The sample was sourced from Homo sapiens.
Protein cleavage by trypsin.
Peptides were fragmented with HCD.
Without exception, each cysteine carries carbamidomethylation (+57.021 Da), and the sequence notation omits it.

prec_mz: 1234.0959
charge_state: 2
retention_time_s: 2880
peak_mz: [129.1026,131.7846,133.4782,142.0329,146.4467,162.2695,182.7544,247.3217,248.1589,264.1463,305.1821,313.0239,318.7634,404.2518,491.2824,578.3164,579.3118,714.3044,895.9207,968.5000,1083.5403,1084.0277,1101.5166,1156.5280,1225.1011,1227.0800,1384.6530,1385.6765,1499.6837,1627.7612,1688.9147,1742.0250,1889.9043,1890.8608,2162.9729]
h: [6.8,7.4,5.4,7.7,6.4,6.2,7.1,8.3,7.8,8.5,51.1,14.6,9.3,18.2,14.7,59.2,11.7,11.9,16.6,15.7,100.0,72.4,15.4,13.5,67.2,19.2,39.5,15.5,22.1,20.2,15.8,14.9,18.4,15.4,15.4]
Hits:
  VSDFGMTRYVLDDQYVSSVGTK [good]
Chemical formula: C108H167N27O37S; Error: +1.4 ppm; Bonds covered: 10 of 21; Source protein: Cytoplasmic tyrosine-protein kinase BMX (BMX, P51813); Position in protein: 552-573; Taxon: Homo sapiens
Fragment matches: y1-H2O at 129.1026, y2 at 248.1589, y3 at 305.1821, y4 at 404.2518, y5 at 491.2824, y6 at 578.3164, b15^2 at 895.9207, y9 at 968.5000, y10 at 1083.5403, b20-H2O^2 at 1101.5166, b10 at 1156.5280, precursor-H2O^2 at 1225.1011, b12 at 1384.6530, b13 at 1499.6837, b14 at 1627.7612, b16 at 1889.9043, b19 at 2162.9729